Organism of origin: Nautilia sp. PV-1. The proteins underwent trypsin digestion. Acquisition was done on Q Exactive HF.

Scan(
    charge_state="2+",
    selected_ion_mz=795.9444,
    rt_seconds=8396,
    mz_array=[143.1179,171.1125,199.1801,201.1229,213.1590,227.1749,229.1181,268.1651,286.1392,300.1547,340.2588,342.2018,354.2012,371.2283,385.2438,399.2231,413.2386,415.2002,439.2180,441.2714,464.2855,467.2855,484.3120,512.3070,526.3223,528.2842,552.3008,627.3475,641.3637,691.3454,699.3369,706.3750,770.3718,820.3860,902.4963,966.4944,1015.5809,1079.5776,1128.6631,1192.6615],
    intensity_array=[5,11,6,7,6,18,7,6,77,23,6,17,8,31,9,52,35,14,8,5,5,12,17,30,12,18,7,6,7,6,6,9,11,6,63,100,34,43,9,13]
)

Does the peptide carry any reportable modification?
None.

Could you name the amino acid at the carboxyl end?
K (lysine).

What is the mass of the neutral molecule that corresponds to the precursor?
Neutral mass = 2 × (m/z − 1.00728) = 1589.874 Da.

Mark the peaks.
966.4944 = y8, 286.1392 = b3, 399.2231 = b4, 1079.5776 = y9, 413.2386 = internal ADLI, 371.2283 = a4, 512.3070 = b5, 300.1547 = internal ADL, 528.2842 = internal PVSMI, 227.1749 = internal LI, 484.3120 = a5, 342.2018 = internal DLI, 415.2002 = internal PVSM, 1192.6615 = y10, 770.3718 = y6, 171.1125 = b2, 439.2180 = y3, 229.1181 = internal DL, 201.1229 = internal DL-CO, 552.3008 = y4, 199.1801 = internal LI-CO, 691.3454 = internal PVSMIY, 340.2588 = internal LIL, 143.1179 = a2

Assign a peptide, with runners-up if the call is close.
VADLILPVSMIYEK (99%)